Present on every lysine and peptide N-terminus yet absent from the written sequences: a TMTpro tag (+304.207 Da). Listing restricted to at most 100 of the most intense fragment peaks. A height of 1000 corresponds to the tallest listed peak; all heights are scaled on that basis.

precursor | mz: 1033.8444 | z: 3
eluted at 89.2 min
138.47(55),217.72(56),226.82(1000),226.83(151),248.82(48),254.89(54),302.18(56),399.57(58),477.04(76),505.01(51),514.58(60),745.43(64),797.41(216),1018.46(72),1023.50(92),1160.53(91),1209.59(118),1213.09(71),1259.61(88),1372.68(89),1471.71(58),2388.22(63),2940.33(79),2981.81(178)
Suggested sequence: SQNYPEWYQQVIVAADMAENSPVR
Estimated confidence: 0.90
Mods: only the fixed ones | Formula: C131[13C]7H208N34[15N]2O43S | Calculated mass: 3098.5092 Da | Mass error: +0.7 ppm | Explained intensity: 23% | Bonds covered: 6 of 23 | Residues whose order the peaks leave open: S1-Y4, P5-E6, Y8-I12, D16-R24
Marked peaks: b4 = 797.41; b7 = 1209.59; b6 = 1023.50; y11 = 1160.53; y12 = 1259.61; y9 = 1018.46

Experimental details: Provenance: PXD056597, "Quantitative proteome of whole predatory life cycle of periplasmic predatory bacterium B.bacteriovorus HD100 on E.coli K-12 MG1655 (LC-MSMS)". Species sampled: Bdellovibrio bacteriovorus HD100. Conditions of this sample: strain: HD100 and K-12 MG1655; material: cell pellet; genotype: wild type; medium: Ca/HEPES buffer. The enzyme used for digestion was trypsin. Source instrument: Orbitrap Fusion Lumos.